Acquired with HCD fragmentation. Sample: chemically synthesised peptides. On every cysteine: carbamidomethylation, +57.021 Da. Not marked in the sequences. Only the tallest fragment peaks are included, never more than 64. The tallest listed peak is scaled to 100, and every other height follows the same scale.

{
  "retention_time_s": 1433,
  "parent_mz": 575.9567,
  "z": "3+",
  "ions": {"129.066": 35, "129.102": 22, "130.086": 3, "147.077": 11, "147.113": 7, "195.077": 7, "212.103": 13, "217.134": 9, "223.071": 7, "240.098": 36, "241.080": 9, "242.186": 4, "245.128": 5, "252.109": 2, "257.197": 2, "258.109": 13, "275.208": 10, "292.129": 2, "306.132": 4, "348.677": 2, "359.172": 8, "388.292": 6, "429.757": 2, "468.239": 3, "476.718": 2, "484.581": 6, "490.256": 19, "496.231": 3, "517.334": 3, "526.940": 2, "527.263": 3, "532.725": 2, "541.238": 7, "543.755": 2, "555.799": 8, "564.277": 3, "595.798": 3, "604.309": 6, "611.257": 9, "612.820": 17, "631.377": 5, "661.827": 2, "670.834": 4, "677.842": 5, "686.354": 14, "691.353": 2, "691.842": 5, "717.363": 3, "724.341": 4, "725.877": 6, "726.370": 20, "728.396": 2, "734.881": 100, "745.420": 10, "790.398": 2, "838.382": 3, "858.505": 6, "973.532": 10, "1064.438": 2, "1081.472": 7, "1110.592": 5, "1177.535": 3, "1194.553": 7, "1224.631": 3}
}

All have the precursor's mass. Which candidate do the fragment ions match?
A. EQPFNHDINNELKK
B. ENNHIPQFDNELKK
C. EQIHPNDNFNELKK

A

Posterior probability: 0.99
Interpreted peaks: 147.113 y1+, 275.208 y2+, 388.292 y3+, 517.334 y4+, 631.377 y5+, 745.420 y6+, 858.505 y7+, 429.757 y7++, 973.532 y8+, 1110.592 y9+, 555.799 y9++, 1224.631 y10+, 612.820 y10++, 686.354 y11++, 734.881 y12++, 490.256 y12+++, 258.109 b2+, 129.102 y1-H2O+, 130.086 y1-NH3+, 257.197 y2-H2O+, 728.396 y6-NH3+, 604.309 y10-NH3++, 677.842 y11-NH3++, 725.877 y12-H2O++, 726.370 y12-NH3++, 790.398 y13-NH3++, 240.098 b2-H2O+, 241.080 b2-NH3+, 217.134 PF-CO internal, 242.186 LK internal, 245.128 PF internal, 252.109 NH internal, 359.172 PFN internal, 496.231 PFNH internal, 611.257 PFNHD internal, 724.341 PFNHDI internal